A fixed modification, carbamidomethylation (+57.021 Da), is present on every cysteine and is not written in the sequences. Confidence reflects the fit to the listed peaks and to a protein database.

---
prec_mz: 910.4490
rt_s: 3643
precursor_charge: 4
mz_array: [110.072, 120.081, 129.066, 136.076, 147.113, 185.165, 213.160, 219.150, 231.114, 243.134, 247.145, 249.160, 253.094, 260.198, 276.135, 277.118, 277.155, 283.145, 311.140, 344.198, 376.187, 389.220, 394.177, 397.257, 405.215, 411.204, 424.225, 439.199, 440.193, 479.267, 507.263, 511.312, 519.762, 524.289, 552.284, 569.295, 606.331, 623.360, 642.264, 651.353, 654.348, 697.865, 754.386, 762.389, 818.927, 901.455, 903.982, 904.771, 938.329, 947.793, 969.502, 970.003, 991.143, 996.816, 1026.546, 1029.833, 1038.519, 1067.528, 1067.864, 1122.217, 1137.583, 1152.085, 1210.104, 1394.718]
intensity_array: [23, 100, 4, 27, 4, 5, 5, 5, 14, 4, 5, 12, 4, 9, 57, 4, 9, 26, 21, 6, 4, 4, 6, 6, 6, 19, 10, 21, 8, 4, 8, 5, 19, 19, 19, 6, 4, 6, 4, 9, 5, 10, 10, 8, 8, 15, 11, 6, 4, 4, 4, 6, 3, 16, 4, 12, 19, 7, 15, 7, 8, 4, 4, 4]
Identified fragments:
147.113	y1 +K
260.198	y2 +I
397.257	y3 +H
754.386	y6 +NEN
901.455	y7 +F
1038.519	y8 +H
519.762	y8 2+
1137.583	y9 +V
569.295	y9 2+
654.348	y11 2+ +GL
1394.718	y12 +S
697.865	y12 2+
762.389	y13 2+ +E
818.927	y14 2+ +L
903.982	y16 2+ +GL
969.502	y17 2+ +M
1152.085	y20 2+ +HDL
904.771	y23 3+ +YMD
947.793	y24 3+ +E
996.816	y25 3+ +F
1029.833	y26 3+ +V
1067.528	y27 3+ +L
129.066	b2 +GA
276.135	b3 +F
439.199	b4 +Y
552.284	b5 +L
651.353	b6 +V
411.204	a4
524.289	a5
623.360	a6
185.165	internal LV-CO
213.160	internal LV
219.150	internal VF-CO
243.134	internal LE
247.145	internal VF
249.160	internal YL-CO
253.094	internal DH
277.118	internal FE
277.155	internal YL
283.145	internal FY-CO
311.140	internal FY
376.187	internal VFE
424.225	internal FYL
110.072	immonium H
120.081	immonium F
136.076	immonium Y
970.003	y17 2+ M+1
1067.864	y27 3+ M+1
ID: GAFYLVFEYMDHDLMGLLESGLVHFNENHIK, probability 99%
Modifications: none | Calculated mass: 3637.7374 Da | Precursor error: +8.1 ppm | Intensity explained: 87% | Bonds covered: 21 of 30

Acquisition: The sample is from Homo sapiens. Proteolysis was carried out with trypsin. The technique used to fragment the peptides was HCD.